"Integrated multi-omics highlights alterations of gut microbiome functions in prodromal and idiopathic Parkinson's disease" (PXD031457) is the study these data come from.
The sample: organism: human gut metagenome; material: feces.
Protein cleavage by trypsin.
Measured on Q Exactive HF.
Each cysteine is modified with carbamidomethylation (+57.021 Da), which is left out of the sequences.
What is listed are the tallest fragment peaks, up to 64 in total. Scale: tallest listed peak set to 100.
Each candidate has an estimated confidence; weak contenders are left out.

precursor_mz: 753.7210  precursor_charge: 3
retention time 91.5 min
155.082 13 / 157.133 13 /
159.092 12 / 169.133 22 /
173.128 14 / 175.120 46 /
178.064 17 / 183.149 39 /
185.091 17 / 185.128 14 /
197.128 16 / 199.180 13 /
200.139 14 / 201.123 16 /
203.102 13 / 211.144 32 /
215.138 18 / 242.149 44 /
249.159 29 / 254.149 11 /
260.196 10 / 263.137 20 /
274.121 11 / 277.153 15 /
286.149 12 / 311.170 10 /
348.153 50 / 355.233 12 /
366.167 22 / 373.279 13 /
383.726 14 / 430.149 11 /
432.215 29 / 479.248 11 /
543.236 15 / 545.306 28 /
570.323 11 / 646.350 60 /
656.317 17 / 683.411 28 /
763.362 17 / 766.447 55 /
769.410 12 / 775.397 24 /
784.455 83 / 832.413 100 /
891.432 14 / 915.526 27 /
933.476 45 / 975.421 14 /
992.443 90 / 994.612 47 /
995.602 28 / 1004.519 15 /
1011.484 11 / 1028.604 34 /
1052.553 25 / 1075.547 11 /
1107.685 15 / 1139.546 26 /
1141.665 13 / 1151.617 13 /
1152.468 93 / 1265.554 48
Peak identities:
mz,ion
175.120,y1 +R
432.215,y3 +EQ
545.306,y4 +L
646.350,y5 +T
775.397,y6 +E
832.413,y7 +G
992.443,y8 +C
1152.468,y9 +C
1265.554,y10 +L
200.139,b2 +KA
570.323,b6
683.411,b7 +L
784.455,b8 +T
994.612,b10 +PI
1107.685,b11 +L
286.149,y2-NH3
975.421,y8-NH3
277.153,b6-NH3(2+)
766.447,b8-H2O
383.726,b8-H2O(2+)
157.133,internal-AI-CO
183.149,internal-PI-CO
185.128,internal-AI
197.128,internal-LT-H2O
211.144,internal-PI
215.138,internal-LT
242.149,internal-AGL
274.121,internal-LC
Peptide candidates:
1. KAIEAGLTPILCCGETLEQR	high
Mods: only the fixed ones | Chemical formula: C95H163N27O32S2 | Calculated mass: 2258.1399 Da | Error: +0.6 ppm | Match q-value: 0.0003